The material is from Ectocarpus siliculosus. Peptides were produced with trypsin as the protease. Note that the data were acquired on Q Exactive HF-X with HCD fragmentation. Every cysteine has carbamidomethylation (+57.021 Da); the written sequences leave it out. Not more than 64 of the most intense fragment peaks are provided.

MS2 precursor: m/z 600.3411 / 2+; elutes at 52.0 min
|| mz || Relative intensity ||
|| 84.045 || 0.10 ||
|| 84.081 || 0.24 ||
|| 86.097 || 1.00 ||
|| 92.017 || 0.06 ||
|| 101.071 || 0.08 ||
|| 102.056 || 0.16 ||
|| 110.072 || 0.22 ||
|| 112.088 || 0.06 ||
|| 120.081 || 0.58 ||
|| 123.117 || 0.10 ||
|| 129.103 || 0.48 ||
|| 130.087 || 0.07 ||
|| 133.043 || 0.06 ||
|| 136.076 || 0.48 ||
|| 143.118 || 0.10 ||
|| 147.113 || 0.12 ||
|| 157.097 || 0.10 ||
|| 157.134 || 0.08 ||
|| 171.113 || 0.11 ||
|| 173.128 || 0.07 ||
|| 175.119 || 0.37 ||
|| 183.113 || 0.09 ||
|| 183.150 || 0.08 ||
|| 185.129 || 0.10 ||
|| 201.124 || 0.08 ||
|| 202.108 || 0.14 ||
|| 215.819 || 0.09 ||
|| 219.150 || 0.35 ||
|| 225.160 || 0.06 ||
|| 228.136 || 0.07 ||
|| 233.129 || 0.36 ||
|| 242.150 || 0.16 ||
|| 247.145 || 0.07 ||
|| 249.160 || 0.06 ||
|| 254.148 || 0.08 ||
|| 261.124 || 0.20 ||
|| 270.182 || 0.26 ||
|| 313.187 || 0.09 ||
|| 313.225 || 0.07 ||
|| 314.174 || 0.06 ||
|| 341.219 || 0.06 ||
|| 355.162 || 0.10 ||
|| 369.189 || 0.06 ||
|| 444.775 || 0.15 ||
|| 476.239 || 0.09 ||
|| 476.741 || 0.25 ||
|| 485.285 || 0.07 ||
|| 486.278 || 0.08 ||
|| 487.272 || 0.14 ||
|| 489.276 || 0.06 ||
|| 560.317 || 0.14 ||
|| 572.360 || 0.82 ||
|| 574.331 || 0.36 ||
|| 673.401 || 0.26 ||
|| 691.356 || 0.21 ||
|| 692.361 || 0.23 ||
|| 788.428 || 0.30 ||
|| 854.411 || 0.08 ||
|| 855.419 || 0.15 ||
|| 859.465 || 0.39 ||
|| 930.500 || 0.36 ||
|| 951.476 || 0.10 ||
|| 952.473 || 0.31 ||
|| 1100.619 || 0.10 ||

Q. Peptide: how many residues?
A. Residues: 12.

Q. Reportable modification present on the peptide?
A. None to report.

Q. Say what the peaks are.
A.
mz,ion
175.119,y1 +R
574.331,y5
673.401,y6 +V
788.428,y7 +D
859.465,y8 +A
930.500,y9 +A
157.097,b2 +VG
270.182,b3 +L
341.219,b4 +A
129.103,a2
313.225,a4
242.150,int. GLA
313.187,int. GLAA
84.045,immonium Q-NH3
86.097,immonium L/I
101.071,immonium Q
112.088,immonium R-NH3

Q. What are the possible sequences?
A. VGLAADVGTLQR (confident)
Another precursor seems to contribute: FVPYMAQSVR, 2+, precursor 599.31. Ions: b2 247.145, y4 489.276, y5 560.317, y6 691.356, y8 951.476